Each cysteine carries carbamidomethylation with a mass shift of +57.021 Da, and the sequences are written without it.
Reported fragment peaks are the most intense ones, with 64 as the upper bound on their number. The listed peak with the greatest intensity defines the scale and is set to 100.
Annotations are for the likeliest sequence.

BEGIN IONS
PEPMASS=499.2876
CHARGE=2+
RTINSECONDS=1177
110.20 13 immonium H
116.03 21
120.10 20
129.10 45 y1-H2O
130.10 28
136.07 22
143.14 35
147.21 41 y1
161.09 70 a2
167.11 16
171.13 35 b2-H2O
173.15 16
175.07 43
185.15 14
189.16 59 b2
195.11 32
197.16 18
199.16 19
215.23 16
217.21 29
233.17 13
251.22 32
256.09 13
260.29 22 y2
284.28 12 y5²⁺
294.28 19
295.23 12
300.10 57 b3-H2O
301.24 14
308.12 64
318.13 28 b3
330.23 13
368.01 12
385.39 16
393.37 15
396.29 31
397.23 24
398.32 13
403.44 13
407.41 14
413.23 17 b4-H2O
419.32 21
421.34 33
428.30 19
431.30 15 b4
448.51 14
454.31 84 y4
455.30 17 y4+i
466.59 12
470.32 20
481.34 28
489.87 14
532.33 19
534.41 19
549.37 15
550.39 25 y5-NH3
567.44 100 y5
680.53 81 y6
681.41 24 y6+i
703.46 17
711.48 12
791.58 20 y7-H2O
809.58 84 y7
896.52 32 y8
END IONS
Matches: {"TSELLGHLK": "confident"}
Modifications: none
Theoretical neutral mass: 996.5604 Da
Error: +0.3 ppm
Protein: 3-dehydroquinate synthase (aroB, P57604)
Residues: 281-289
Observed mass: 996.561 Da
Residues whose order the peaks leave open: G6-H7

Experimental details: Biological source: Buchnera aphidicola str. APS (Acyrthosiphon pisum). Sample conditions: strain: APS (symbiont of Acyrthosiphon pisum); material: Buchnera cells isolated from pea aphids; host: Acyrthosiphon pisum line LSR1, 4th instar. Cleaved with trypsin. Instrument: Orbitrap Fusion. MS2 resolution: low (0.5 m/z tolerance).